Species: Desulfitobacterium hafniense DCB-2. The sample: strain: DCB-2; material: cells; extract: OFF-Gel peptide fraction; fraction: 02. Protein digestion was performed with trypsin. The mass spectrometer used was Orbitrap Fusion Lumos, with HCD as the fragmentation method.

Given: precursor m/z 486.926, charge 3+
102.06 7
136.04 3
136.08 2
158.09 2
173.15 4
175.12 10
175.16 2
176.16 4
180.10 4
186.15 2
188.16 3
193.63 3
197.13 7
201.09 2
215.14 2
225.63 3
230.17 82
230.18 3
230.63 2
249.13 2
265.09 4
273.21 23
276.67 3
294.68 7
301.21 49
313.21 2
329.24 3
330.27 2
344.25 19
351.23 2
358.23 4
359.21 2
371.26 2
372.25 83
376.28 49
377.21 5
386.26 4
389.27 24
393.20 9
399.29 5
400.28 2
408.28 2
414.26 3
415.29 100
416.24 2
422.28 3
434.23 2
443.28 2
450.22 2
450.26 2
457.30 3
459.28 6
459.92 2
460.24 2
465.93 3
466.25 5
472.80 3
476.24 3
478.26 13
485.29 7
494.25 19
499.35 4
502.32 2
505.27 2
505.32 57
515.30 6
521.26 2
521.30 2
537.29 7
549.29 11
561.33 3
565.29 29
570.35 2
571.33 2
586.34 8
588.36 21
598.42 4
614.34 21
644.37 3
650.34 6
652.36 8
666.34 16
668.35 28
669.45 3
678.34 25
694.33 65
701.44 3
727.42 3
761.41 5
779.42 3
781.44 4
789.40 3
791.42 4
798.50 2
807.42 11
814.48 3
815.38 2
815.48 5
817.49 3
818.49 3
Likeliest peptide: [TMT6plex]-M[Oxidation]TAEIM[Dioxidation]EK[TMT6plex]
How sure: probable, 90%
Formula: C55[13C]8H109N11[15N]2O21S2 | Protein: UPF0342 protein DSY1594 (DSY1594, Q24X59) | Position in protein: 1-8 | Precursor neutral mass: 1457.756 Da
Fragment matches:
m/z 102.06: Imm-E
m/z 230.17: cleaved tag
m/z 376.28: y_1
m/z 377.21: b_1
m/z 414.26: b_2-CH4SO
m/z 450.26: a_2
m/z 460.24: b_2-H2O
m/z 478.26: b_2
m/z 485.29: b_3-CH4SO
m/z 505.32: y_2
m/z 521.30: a_3
m/z 549.29: b_3
m/z 614.34: b_4-CH4SO
m/z 650.34: y_3-H2O
m/z 668.35: y_3
m/z 678.34: b_4
m/z 727.42: b_5-CH4SO
m/z 781.44: y_4
m/z 791.42: b_5